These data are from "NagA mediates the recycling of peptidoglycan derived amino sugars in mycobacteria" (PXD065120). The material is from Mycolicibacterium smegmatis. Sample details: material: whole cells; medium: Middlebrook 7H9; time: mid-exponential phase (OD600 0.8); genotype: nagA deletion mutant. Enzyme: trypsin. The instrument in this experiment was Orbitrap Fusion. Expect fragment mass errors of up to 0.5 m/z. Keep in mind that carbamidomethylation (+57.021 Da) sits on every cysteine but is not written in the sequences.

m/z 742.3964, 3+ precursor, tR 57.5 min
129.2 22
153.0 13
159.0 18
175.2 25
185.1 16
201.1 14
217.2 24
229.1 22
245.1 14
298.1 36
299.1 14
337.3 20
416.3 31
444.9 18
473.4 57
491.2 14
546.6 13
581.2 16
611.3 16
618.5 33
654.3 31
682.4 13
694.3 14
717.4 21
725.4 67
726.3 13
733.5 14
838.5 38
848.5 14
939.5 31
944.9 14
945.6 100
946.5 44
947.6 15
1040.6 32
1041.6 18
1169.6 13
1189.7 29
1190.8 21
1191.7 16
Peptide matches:
1. AQHEDLKTLPFPMVSDLKR, probability 99%
Calculated monoisotopic mass: 2224.1674 Da; Error: -0.0 ppm; Explained intensity: 44%; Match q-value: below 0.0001; From protein: Alkyl hydroperoxide reductase C (MSMEG_4891, A0R1V9); Position in protein: 98-116; Precursor neutral mass: 2224.167 Da; Order not shown by the fragments: A1-H3, E4-D5, K7-L9, P10-F11, S15-D16, L17-K18
Labelled peaks: y1 +R (175.2) | y3 +LK (416.3) | y5 +SD (618.5) | y6 +V (717.4) | y7 +M (848.5) | y8 +P (945.6) | y8++ (473.4) | y10 +PF (1189.7) | y16++ (944.9) | b3 +AQH (337.3) | b5 +ED (581.2) | b6 +L (694.3) | y8 13C (946.5) | y10 13C (1190.8)